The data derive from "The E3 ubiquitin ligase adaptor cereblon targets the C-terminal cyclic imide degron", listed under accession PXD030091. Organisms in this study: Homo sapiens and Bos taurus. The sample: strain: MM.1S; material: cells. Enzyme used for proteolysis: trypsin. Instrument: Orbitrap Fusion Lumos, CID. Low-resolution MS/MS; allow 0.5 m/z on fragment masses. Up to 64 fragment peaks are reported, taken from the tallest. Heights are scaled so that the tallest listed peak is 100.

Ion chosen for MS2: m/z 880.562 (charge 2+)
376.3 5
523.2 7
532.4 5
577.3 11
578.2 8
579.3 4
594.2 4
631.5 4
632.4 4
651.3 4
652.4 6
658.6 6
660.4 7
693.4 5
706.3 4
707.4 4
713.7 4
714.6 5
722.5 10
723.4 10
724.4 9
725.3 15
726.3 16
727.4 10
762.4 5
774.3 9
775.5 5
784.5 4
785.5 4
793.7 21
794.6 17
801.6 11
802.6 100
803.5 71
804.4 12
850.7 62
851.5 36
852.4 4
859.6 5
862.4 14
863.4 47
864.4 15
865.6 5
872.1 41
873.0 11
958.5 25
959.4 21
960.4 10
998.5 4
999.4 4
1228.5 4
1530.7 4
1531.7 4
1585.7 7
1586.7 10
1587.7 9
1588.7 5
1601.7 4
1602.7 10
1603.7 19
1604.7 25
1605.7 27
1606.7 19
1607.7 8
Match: [+229.1629]-SQK[+229.1629]PVMVK[+229.1629]R - 99%
Elemental formula: C70[13C]12H145N18[15N]3O18S; Monoisotopic mass: 1759.1111 Da; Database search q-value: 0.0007; Order not fixed by the main ion series: P4-V5
Interpreted peaks: 532.4 (y2); 631.5 (y3); 658.6 (y7++); 722.5 (y8++); 762.4 (y4); 774.3 (a3); 784.5 (b3-H2O); 785.5 (b3-NH3); 793.7 (b8++); 802.6 (b3); 958.5 (y6); 998.5 (b5)